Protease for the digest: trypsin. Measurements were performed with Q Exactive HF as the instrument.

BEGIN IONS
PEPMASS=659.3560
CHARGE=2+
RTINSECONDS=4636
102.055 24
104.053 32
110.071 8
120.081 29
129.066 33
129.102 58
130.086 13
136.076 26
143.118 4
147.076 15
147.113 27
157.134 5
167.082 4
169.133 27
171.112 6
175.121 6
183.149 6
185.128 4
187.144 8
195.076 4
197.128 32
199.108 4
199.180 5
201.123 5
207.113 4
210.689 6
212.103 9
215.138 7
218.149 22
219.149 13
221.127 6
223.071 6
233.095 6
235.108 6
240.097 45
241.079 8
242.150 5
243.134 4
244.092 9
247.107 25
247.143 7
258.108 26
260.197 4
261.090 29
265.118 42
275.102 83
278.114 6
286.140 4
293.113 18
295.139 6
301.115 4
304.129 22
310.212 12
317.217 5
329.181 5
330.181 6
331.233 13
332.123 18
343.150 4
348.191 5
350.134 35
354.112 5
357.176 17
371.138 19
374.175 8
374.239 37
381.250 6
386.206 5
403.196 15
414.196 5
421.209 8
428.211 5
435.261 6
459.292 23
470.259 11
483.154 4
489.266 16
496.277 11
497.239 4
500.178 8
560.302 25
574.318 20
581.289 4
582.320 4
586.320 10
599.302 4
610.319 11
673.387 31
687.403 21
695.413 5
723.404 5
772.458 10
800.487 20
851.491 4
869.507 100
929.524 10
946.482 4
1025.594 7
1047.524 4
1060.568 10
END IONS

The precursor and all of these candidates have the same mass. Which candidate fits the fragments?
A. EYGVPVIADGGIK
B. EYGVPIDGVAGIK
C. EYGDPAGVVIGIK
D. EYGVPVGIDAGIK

EYGVPVIADGGIK, labeled A. Count the b and y ions that match: 13 for A, 9 for B, 6 for C and 10 for D.

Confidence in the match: 0.99
Identified fragments: a1 102.055, y1-H2O 129.102, y1-NH3 130.086, imm. Y 136.076, y1 147.113, int(ADG) 244.092, y2 260.197, a2 265.118, b2-H2O 275.102, b2 293.113, int(ADGG) 301.115, int(PVI) 310.212, y3 317.217, b3-H2O 332.123, b3 350.134, int(IADG) 357.176, y4 374.239, int(PVIA) 381.250, y9²⁺ 435.261, y5 489.266, int(PVIAD) 496.277, y6 560.302, y12-NH3²⁺ 586.320, y7 673.387, y8 772.458, y9-H2O 851.491, y9 869.507, y11 1025.594